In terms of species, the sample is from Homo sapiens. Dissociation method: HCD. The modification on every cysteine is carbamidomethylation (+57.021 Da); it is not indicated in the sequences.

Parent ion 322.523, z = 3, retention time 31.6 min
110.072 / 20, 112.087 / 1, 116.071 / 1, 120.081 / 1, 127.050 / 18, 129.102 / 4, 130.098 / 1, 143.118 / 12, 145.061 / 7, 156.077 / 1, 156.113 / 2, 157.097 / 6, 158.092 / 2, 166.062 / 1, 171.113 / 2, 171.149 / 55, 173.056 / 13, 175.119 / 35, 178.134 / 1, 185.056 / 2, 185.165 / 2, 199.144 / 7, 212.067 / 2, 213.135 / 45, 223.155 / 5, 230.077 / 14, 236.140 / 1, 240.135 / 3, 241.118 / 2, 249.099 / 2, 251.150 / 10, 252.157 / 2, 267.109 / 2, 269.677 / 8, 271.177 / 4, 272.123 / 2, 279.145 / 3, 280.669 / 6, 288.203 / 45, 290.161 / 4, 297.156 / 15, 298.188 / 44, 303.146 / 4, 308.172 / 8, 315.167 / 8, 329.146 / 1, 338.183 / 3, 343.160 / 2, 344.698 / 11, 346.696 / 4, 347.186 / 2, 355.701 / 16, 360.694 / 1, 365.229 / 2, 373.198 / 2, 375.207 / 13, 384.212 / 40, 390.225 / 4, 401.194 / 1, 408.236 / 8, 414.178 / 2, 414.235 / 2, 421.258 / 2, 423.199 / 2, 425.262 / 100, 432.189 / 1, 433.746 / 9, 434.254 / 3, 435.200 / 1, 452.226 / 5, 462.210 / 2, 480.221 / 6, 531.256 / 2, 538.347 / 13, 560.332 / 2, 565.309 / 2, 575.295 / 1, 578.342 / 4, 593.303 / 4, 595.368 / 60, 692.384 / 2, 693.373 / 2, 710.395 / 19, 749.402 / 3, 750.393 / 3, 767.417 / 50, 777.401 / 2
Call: VVGDGLHLR
Conf.: 99%
Chemical formula: C42H72N14O12
Monoisotopic mass: 964.5454 Da
Explained intensity: 83%
Bonds covered: 8 of 8
From protein: E3 ubiquitin-protein ligase E3D (UBE3D, Q7Z6J8)
Observed mass: 964.547 Da
Fragment ions: 110.072 H immonium, 112.087 R-NH3 immonium, 129.102 VG-CO internal, 143.118 GL-CO internal, 145.061 GD-CO internal, 157.097 VG internal, 158.092 y(1)-NH3, 171.113 GL internal, 171.149 a(2), 173.056 GD internal, 175.119 y(1), 199.144 b(2), 213.135 y(3)++, 223.155 LH-CO internal, 230.077 GDG internal, 251.150 LH internal, 269.677 y(4)++, 271.177 y(2)-NH3, 272.123 VGD internal, 288.203 y(2), 298.188 y(5)++, 308.172 GLH internal, 329.146 VGDG internal, 343.160 GDGL internal, 346.696 y(6)-H2O++, 347.186 y(6)-NH3++, 355.701 y(6)++, 375.207 y(7)-H2O++, 384.212 y(7)++, 408.236 y(3)-NH3, 421.258 GLHL internal, 423.199 DGLH internal, 425.262 y(3), 433.746 y(8)++, 538.347 y(4), 578.342 y(5)-NH3, 595.368 y(5), 692.384 y(6)-H2O, 693.373 y(6)-NH3, 710.395 y(6), 749.402 y(7)-H2O, 750.393 y(7)-NH3, 767.417 y(7)